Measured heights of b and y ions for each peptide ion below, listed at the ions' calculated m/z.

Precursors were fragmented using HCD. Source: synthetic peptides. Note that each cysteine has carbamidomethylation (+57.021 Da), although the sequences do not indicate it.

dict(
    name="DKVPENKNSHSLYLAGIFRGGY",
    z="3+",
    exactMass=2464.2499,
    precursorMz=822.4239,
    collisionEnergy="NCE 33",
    ions={182.08: (15, "y1"), 244.13: (98, "b2"), 285.15: (49, "b5++"), 296.12: (13, "y3"), 300.15: (2, "y5++"), 343.20: (100, "b3"), 452.23: (8, "y4"), 575.29: (3, "b10++"), 599.29: (14, "y5"), 618.80: (3, "b11++"), 675.34: (5, "b12++"), 683.34: (2, "b6"), 712.38: (11, "y6"), 727.38: (3, "y13++"), 756.88: (3, "b13++"), 769.40: (45, "y7"), 811.43: (2, "b7"), 813.42: (5, "b14++"), 840.44: (50, "y8"), 848.94: (3, "b15++"), 891.97: (6, "y16++"), 948.99: (7, "y17++"), 953.52: (30, "y9"), 1013.51: (5, "y18++"), 1062.04: (59, "y19++"), 1085.57: (4, "b19++"), 1111.57: (7, "y20++"), 1116.58: (24, "y10"), 1229.67: (9, "y11"), 1316.70: (10, "y12")}
)

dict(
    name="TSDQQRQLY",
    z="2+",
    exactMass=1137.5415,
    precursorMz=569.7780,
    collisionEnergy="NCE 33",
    ions={182.08: (49, "y1"), 189.09: (42, "b2"), 295.17: (15, "y2"), 304.11: (11, "b3"), 358.67: (10, "b6++"), 422.70: (25, "b7++"), 432.17: (6, "b4"), 479.24: (4, "b8++"), 560.23: (3, "b5"), 579.32: (39, "y4"), 707.38: (60, "y5"), 716.33: (40, "b6"), 835.44: (58, "y6"), 844.39: (61, "b7"), 950.47: (100, "y7"), 957.47: (21, "b8"), 1037.50: (31, "y8")}
)

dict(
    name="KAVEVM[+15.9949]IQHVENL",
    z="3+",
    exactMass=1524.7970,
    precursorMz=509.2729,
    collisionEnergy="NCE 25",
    ions={132.10: (20, "y1"), 200.14: (2, "b2"), 246.14: (7, "y2"), 299.21: (2, "b3"), 337.68: (12, "b6++"), 394.22: (1, "b7++"), 428.25: (3, "b4"), 500.25: (3, "y8++"), 526.78: (16, "b9++"), 527.32: (13, "b5"), 576.32: (17, "b10++"), 611.31: (1, "y5"), 640.84: (48, "b11++"), 674.35: (6, "b6"), 697.86: (100, "b12++"), 699.36: (27, "y12++"), 787.44: (1, "b7"), 852.46: (2, "y7"), 915.50: (2, "b8")}
)

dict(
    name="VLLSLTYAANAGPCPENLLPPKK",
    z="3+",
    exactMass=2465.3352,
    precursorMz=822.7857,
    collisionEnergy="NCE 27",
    ions={147.11: (4, "y1"), 213.16: (67, "b2"), 326.24: (13, "b3"), 413.28: (9, "b4"), 469.31: (100, "y4"), 518.31: (2, "y9++"), 526.36: (3, "b5"), 582.40: (6, "y5"), 646.86: (6, "y11++"), 675.37: (8, "y12++"), 710.88: (5, "y13++"), 767.91: (5, "y14++"), 803.42: (17, "y15++"), 838.94: (17, "y16++"), 920.47: (27, "y17++"), 971.00: (38, "y18++"), 1027.54: (24, "y19++"), 1071.06: (44, "y20++"), 1127.60: (42, "y21++"), 1184.14: (5, "y22++"), 1292.70: (13, "y11"), 1349.72: (17, "y12"), 1420.76: (6, "y13"), 1534.80: (4, "y14")}
)

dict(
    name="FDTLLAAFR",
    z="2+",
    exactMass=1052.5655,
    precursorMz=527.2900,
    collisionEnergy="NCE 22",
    ions={175.12: (6, "y1"), 263.10: (48, "b2"), 289.18: (1, "y5++"), 322.19: (10, "y2"), 345.72: (1, "y6++"), 364.15: (34, "b3"), 393.22: (29, "y3"), 396.24: (11, "y7++"), 464.26: (88, "y4"), 477.23: (19, "b4"), 577.35: (100, "y5"), 590.32: (20, "b5"), 661.36: (7, "b6"), 690.43: (32, "y6"), 732.39: (3, "b7"), 791.48: (60, "y7"), 879.46: (1, "b8"), 906.50: (13, "y8")}
)

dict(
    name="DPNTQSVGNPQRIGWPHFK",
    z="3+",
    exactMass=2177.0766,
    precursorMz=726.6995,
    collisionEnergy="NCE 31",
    ions={147.11: (12, "y1"), 213.09: (25, "b2"), 294.18: (30, "y2"), 327.13: (21, "b3"), 428.18: (30, "b4"), 431.24: (7, "y3"), 528.29: (47, "y4"), 556.24: (8, "b5"), 633.35: (32, "y10++"), 643.27: (3, "b6"), 690.37: (8, "y11++"), 714.37: (3, "y5"), 718.88: (69, "y12++"), 768.42: (32, "y13++"), 771.39: (8, "y6"), 811.93: (100, "y14++"), 875.96: (53, "y15++"), 884.48: (7, "y7"), 926.48: (67, "y16++"), 983.51: (28, "y17++"), 1265.69: (9, "y10")}
)

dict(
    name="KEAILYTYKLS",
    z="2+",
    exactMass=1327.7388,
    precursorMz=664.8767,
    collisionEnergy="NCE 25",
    ions={219.13: (20, "y2"), 258.14: (8, "b2"), 329.18: (8, "b3"), 347.23: (16, "y3"), 442.27: (19, "b4"), 510.29: (8, "y4"), 555.35: (18, "b5"), 555.81: (10, "b9++"), 611.34: (13, "y5"), 612.36: (100, "b10++"), 718.41: (17, "b6"), 774.40: (19, "y6"), 819.46: (16, "b7"), 887.49: (18, "y7"), 982.52: (36, "b8"), 1000.57: (7, "y8"), 1071.61: (14, "y9"), 1110.62: (22, "b9"), 1200.65: (10, "y10")}
)

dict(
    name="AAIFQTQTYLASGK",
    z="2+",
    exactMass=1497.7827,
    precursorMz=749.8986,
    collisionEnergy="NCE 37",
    ions={143.08: (30, "b2"), 147.11: (44, "y1"), 204.13: (43, "y2"), 256.17: (95, "b3"), 291.17: (83, "y3"), 362.20: (100, "y4"), 403.23: (10, "b4"), 475.29: (71, "y5"), 638.35: (56, "y6"), 739.40: (59, "y7"), 867.46: (24, "y8"), 968.50: (79, "y9"), 1096.56: (24, "y10"), 1243.63: (23, "y11")}
)